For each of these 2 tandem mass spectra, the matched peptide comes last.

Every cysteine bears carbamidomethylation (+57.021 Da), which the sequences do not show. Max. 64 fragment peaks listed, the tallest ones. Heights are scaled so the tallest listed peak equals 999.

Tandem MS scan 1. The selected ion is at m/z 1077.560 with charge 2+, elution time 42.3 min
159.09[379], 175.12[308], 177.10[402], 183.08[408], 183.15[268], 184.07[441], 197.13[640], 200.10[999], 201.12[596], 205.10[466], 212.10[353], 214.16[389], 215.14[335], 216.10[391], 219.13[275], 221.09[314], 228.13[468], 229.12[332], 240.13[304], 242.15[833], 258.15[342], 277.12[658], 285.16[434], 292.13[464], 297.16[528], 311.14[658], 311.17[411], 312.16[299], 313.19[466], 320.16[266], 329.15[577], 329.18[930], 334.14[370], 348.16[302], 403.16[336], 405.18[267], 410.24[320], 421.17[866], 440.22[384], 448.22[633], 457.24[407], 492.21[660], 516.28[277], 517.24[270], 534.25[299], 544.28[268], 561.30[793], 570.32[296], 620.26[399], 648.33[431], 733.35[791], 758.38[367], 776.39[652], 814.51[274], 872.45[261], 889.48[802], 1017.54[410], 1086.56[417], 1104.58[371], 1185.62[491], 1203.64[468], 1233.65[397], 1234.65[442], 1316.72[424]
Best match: YGVQLSQIQSVISGFEAQLS (99%)
Modified residues: none; Calculated mass: 2153.1004 Da
Peak annotations: 329.18 = y3-18, 421.17 = internal SGFE, 889.48 = b8, 561.30 = b5, 733.35 = y7-18, 311.14 = internal EAQ-18, 776.39 = b7, 448.22 = b4, 201.12 = y2-18, 329.15 = internal EAQ, 1185.62 = b11-18, 1203.64 = b11, 313.19 = internal AQL, 292.13 = internal SGF, 285.16 = internal GVQ, 648.33 = b6, 1316.72 = b12, 1086.56 = b10-18, 1017.54 = b9, 457.24 = internal QLSQ, 1104.58 = b10, 334.14 = internal GFE, 758.38 = b7-18, 258.15 = internal ISG, 221.09 = b2, 240.13 = internal ISG-18, 348.16 = internal FEA, 219.13 = y2, 544.28 = b5-17, 405.18 = internal GFEA, 320.16 = b3, 872.45 = b8-17

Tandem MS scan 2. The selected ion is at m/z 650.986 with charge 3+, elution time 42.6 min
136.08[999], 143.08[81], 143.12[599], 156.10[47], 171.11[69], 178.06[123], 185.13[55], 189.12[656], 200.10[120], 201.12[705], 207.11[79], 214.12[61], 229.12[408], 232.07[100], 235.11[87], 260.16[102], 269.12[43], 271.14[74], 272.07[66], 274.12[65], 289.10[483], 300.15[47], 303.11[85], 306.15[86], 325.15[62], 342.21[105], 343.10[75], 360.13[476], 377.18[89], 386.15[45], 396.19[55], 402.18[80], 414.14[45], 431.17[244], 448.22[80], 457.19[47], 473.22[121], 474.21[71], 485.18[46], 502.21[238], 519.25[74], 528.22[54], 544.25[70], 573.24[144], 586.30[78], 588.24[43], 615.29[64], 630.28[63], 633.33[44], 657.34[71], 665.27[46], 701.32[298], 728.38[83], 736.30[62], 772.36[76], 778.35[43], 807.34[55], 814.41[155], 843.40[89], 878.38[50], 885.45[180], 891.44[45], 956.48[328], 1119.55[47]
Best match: DILCQALAAYAAACQAAGI (99%)
Modified residues: only the fixed ones; Calculated mass: 1949.9339 Da
Peak annotations: 136.08 = Y immonium, 201.12 = a2, 189.12 = y2, 289.10 = internal CQ, 360.13 = internal CQA, 229.12 = b2, 956.48 = b9, 701.32 = b6, 431.17 = internal AACQ, 885.45 = b8, 814.41 = b7, 473.22 = internal LCQA, 200.10 = internal QA, 342.21 = b3, 260.16 = y3, 232.07 = internal AC, 377.18 = internal AAYA, 235.11 = internal AY, 306.15 = internal AAY, 303.11 = internal AAC, 143.08 = internal AA, 402.18 = internal LCQ, 207.11 = internal AY-28, 271.14 = internal QAA, 171.11 = y2-18, 274.12 = internal LC, 630.28 = b5, 214.12 = internal AAA, 185.13 = internal AL, 1119.55 = b10

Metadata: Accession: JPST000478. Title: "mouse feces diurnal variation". The study examines diurnal variation of the mouse fecal metaproteome. Feces were collected at several time points of the day (T1–T3) on several days (D1–D3), apparently from several mice, and analysed by shotgun proteomics. The sample: organism: Mus musculus; material: feces. The protease used was trypsin. The mass spectrometer used for acquisition was Q Exactive.